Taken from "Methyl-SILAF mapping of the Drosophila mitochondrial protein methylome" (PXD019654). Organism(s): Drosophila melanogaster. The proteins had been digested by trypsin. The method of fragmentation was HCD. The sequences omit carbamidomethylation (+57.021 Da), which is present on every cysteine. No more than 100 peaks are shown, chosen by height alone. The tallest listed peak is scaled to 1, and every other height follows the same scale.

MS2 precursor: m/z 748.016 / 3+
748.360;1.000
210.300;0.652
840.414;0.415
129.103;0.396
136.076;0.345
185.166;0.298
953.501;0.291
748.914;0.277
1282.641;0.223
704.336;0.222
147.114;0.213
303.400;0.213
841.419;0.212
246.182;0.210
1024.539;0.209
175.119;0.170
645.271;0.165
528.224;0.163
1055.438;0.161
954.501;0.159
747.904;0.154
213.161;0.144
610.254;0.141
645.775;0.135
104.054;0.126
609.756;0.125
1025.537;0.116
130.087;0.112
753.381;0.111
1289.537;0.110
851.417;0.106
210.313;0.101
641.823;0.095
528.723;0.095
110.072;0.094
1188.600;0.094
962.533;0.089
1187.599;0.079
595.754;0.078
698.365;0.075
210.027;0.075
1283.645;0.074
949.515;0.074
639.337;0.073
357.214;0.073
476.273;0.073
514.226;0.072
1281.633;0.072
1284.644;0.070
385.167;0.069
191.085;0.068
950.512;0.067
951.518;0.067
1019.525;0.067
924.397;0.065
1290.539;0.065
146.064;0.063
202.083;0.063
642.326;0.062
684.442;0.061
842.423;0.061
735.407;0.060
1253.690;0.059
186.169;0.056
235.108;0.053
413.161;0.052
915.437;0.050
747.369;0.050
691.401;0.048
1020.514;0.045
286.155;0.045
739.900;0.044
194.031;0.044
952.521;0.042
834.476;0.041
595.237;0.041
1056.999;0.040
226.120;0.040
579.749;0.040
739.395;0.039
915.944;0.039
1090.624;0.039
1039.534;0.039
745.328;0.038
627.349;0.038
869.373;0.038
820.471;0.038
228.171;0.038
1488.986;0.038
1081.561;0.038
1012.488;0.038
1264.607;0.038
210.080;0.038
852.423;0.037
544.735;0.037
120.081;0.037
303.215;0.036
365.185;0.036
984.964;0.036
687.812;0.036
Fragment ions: 104.054 -> imm(M); 110.072 -> imm(H); 129.103 -> y(1)-H2O; 130.087 -> y(1)-NH3; 136.076 -> imm(Y); 147.114 -> y(1); 191.085 -> a(2); 228.171 -> y(2)-H2O; 246.182 -> y(2); 357.214 -> y(3)-H2O; 385.167 -> a(4); 413.161 -> b(4); 476.273 -> y(4); 528.224 -> b(10)^2+; 528.723 -> b(10)^2+ iso1; 609.756 -> b(11)^2+; 610.254 -> b(11)^2+ iso1; 639.337 -> y(5); 645.271 -> b(12)^2+; 645.775 -> b(12)^2+ iso1; 704.336 -> y(19)^3+; 745.328 -> b(14)^2+; 753.381 -> y(6); 840.414 -> y(7); 841.419 -> y(7) iso1; 842.423 -> y(7) iso2; 869.373 -> b(8); 915.437 -> y(16)^2+; 915.944 -> y(16)^2+ iso1; 953.501 -> y(8); 954.501 -> y(8) iso1; 1012.488 -> y(18)^2+; 1024.539 -> y(9); 1025.537 -> y(9) iso1; 1055.438 -> b(10); 1187.599 -> y(10); 1188.600 -> y(10) iso1; 1289.537 -> b(12); 1290.539 -> b(12) iso1
ID: MSGHGRENGEYALSNYTEVK [99%]
Mods: none
Calculated mass: 2241.0120 Da
Share of listed intensity explained: 47%
Bonds covered: 13 of 19
Neutral mass: 2241.026 Da
Residues the ladder does not order: G3-H4, G5-N8, G9-E10, T17-E18